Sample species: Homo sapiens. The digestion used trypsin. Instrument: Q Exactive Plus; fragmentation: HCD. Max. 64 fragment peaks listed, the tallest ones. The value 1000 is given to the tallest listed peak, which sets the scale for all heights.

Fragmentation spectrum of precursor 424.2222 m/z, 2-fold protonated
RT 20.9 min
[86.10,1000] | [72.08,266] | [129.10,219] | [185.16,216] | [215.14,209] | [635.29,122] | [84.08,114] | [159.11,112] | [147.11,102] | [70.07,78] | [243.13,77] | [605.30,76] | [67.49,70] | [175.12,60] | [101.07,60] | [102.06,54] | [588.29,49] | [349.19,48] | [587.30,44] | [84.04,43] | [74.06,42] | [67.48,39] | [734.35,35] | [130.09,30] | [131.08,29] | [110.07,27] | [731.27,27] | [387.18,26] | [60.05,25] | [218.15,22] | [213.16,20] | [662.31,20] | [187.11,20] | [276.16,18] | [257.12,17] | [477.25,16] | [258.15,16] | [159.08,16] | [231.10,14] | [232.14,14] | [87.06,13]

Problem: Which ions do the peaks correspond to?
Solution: y1 = 147.11, y2 = 218.15, y3 = 349.19, y4 = 477.25, y5 = 605.30, y6 = 734.35, b2 = 243.13, y1-18 = 129.10, y1-17 = 130.09, y5-17 = 588.29, a2 = 215.14, int(QQ) = 257.12, imm E-18 = 84.04, imm K-17 = 84.08, imm L/I = 86.10, imm Q = 101.07, imm E = 102.06

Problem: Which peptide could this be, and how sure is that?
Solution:
- LEQQMAK - 99%

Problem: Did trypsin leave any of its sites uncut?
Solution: It has none.

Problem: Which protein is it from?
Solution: Coronin-1C (CORO1C, Q9ULV4), residues 465 to 471.

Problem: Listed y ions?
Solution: y1, y2, y3, y4, y5 and y6.